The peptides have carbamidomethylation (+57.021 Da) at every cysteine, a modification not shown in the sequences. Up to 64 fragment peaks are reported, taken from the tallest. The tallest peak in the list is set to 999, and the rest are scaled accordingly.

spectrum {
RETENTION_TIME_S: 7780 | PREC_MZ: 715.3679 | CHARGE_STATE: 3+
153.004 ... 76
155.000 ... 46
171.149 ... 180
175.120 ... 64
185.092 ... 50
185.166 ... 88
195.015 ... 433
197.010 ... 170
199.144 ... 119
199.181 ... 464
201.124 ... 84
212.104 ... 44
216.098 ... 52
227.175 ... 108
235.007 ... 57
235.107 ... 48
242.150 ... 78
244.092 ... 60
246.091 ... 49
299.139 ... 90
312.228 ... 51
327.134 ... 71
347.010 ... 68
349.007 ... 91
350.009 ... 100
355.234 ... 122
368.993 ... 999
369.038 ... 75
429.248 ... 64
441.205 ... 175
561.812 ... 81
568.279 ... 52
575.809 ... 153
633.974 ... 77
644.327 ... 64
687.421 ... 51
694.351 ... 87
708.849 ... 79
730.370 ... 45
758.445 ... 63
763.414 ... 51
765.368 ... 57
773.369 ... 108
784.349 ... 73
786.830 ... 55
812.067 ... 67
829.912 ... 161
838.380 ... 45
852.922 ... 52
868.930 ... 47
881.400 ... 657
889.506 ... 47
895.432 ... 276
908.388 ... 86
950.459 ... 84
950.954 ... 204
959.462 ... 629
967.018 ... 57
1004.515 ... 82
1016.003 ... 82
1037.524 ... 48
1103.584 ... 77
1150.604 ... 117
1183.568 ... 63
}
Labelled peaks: 175.120 y1, 568.279 y4, 784.349 y6, 881.400 y7, 441.205 y7^2+, 644.327 y10^2+, 708.849 y11^2+, 773.369 y12^2+, 829.912 y13^2+, 895.432 y14^2+, 959.462 y15^2+, 1016.003 y16^2+, 227.175 b2, 355.234 b3, 1150.604 b9, 575.809 b9^2+, 950.459 y15-H2O^2+, 950.954 y15-NH3^2+, 199.181 a2, 185.092 int(PS), 242.150 int(IQ)
Ranked matches:
- IIQMLEERHIPSEYTER (high)
Calculated mass: 2143.0732 Da
Mass error: +4.0 ppm
Matched intensity: 47%
Cleavages seen: 12 of 16
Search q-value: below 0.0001
Protein match: Global transcriptional regulator CodY (codY, P63843)

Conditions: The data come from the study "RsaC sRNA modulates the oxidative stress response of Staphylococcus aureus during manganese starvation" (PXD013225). Sample species: Staphylococcus aureus. Sample details: material: cytoplasmic proteins; method: label-free nanoLC-MS/MS. enzyme=trypsin.